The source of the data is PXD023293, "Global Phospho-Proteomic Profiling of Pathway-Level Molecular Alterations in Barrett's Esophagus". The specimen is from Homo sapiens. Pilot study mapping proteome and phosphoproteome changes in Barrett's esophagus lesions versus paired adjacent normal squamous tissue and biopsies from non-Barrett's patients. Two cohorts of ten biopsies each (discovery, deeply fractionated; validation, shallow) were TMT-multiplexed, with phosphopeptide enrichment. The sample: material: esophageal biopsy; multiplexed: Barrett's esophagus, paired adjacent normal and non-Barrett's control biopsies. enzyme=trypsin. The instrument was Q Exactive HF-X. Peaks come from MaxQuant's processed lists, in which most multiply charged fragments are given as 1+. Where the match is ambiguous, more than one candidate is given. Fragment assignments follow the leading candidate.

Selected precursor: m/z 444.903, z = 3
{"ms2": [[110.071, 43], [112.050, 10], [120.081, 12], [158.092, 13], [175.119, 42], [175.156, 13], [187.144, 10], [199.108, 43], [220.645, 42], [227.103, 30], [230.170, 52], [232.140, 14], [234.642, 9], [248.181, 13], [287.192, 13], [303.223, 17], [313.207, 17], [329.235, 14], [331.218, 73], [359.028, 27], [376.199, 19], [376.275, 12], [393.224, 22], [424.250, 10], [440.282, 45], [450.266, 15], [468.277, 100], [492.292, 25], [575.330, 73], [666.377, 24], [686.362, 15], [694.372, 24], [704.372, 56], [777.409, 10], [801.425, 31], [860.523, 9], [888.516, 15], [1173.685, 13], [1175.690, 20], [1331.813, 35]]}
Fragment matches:
175.12: y1 +R
393.22: y3 +FA
492.29: y4 +V
331.22: b1 +(+229.16)-T
468.28: b2 +H
234.64: b2^2+
694.37: b4 +PE
158.09: y1-17
376.20: y3-17
575.33: y5-64
704.37: y6-64
801.43: y7-64
450.27: b2-18
777.41: b5-64
303.22: a1
440.28: a2
666.38: a4
199.11: internal PE-28
227.10: internal PE
110.07: imm(H)
120.08: imm(F)
230.17: cleaved tag
Rank 1: (+229.16)-THPEM(+15.99)VFAR
Posterior probability: 0.99
Chemical formula: C56[13C]4H94N15[15N]O16S
Calculated mass: 1331.6859 Da
Share of listed intensity explained: 72%
Taxon: Homo sapiens
Precursor neutral mass: 1331.687 Da